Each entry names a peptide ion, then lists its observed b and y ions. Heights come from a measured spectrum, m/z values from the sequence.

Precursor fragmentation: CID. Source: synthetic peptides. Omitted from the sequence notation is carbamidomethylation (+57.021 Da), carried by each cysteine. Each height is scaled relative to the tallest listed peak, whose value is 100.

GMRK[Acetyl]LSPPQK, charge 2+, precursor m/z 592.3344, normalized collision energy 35
715.392 [100] [b6]
469.277 [61] [y4]
1037.556 [36] [b9]
563.824 [31] [y9^2]
345.170 [24] [b3]
628.360 [24] [b5]
556.309 [22] [y5]
519.282 [20] [b9^2]
839.499 [18] [y7]
455.252 [16] [b8^2]
372.224 [10] [y3]
406.726 [8] [b7^2]
515.276 [8] [b4]
498.303 [7] [y8^2]
909.497 [6] [b8]
669.393 [5] [y6]
335.200 [4] [y6^2]
420.253 [4] [y7^2]
812.445 [4] [b7]
995.600 [3] [y8]
189.069 [2] [b2]
275.171 [2] [y2]
358.200 [2] [b6^2]

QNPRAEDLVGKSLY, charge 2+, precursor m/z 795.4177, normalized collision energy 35
696.342 [100] [b6]
1023.536 [65] [y9]
704.881 [52] [b13^2]
648.339 [48] [b12^2]
779.466 [46] [y7]
567.300 [43] [b5]
811.369 [35] [b7]
1080.543 [28] [b10]
924.453 [18] [b8]
604.823 [17] [b11^2]
674.367 [17] [y12^2]
666.382 [13] [y6]
731.388 [13] [y13^2]
1347.727 [12] [y12]
510.292 [10] [y4]
512.265 [10] [b9^2]
547.790 [10] [y10^2]
625.841 [10] [y11^2]
894.493 [7] [y8]
1208.638 [7] [b11]
496.263 [6] [b4]
462.730 [5] [b8^2]
1094.573 [5] [y10]
382.197 [4] [y3]
406.188 [2] [b7^2]
243.109 [1] [b2]
295.165 [1] [y2]

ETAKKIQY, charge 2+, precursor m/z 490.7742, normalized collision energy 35
400.237 [100] [b7^2]
426.253 [72] [y7^2]
551.319 [39] [y4]
750.451 [39] [y6]
375.729 [33] [y6^2]
182.081 [32] [y1]
799.467 [31] [b7]
671.409 [28] [b6]
310.140 [25] [y2]
679.414 [24] [y5]
423.224 [14] [y3]
430.230 [8] [b4]
231.098 [7] [b2]
336.208 [7] [b6^2]
558.325 [6] [b5]
340.211 [5] [y5^2]
302.135 [2] [b3]

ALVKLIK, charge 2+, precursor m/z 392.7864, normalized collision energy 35
600.444 [100] [y5]
638.460 [35] [b6]
185.128 [28] [b2]
357.268 [28] [y6^2]
501.376 [23] [y4]
147.113 [12] [y1]
300.726 [11] [y5^2]
525.376 [11] [b5]
373.281 [9] [y3]
260.197 [4] [y2]
284.197 [4] [b3]
412.292 [2] [b4]
713.528 [2] [y6]

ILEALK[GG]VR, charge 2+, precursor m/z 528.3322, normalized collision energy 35
829.489 [100] [y6]
516.325 [49] [y3]
700.446 [45] [y5]
629.409 [33] [y4]
227.175 [32] [b2]
471.790 [26] [y7^2]
274.187 [24] [y2]
427.255 [24] [b4]
782.477 [20] [b6]
415.248 [15] [y6^2]
356.218 [14] [b3]
881.545 [14] [b7]
540.339 [10] [b5]
175.119 [8] [y1]
942.573 [4] [y7]
315.208 [2] [y4^2]